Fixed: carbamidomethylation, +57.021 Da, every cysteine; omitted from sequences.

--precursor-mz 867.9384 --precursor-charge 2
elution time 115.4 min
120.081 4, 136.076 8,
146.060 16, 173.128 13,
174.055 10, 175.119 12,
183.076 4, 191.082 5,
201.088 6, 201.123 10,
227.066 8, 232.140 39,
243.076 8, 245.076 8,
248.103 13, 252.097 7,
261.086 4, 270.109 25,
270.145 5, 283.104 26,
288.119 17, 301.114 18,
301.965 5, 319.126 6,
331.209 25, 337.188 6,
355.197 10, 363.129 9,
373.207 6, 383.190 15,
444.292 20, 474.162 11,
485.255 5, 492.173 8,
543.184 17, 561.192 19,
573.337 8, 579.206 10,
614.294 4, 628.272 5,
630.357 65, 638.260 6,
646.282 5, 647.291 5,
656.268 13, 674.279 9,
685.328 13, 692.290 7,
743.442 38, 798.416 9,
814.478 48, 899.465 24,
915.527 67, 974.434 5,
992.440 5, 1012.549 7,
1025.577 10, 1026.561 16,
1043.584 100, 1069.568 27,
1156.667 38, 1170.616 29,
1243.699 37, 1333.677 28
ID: EDGW[Trp->Kynurenin]SIQTALGEIVGR (90%)
Mods: oxidation to kynurenine on W4
Calculated monoisotopic mass: 1733.8584 Da
Error: +2.2 ppm
Explained intensity: 61%
Bond coverage: 13 of 15
Measured neutral mass: 1733.862 Da
Order taken from the database: E1-D2, G3-W4
Ion assignments: 1043.584 y10, 915.527 y9, 630.357 y6, 814.478 y8, 232.140 y2, 1156.667 y11, 743.442 y7, 1243.699 y12, 331.209 y3, 444.292 y4, 561.192 b5-H2O, 1026.561 y10-NH3, 248.103 int(GW[Trp->Kynurenin]), 173.128 int(SI-CO), 175.119 y1, 474.162 b4-H2O, 1025.577 y10-H2O, 201.123 int(SI), 579.206 b5, 674.279 b6-H2O, 363.129 int(DGW[Trp->Kynurenin]), 492.173 b4, 227.066 b2-H2O, 245.076 b2, 573.337 y5, 692.290 b6, 992.440 b9

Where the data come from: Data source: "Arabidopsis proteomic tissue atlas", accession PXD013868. The sample was sourced from Arabidopsis thaliana. Experimental condition: strain: Columbia-0; genotype: wild type. Proteolysis: trypsin. MS instrument: Q Exactive HF | fragmentation: HCD.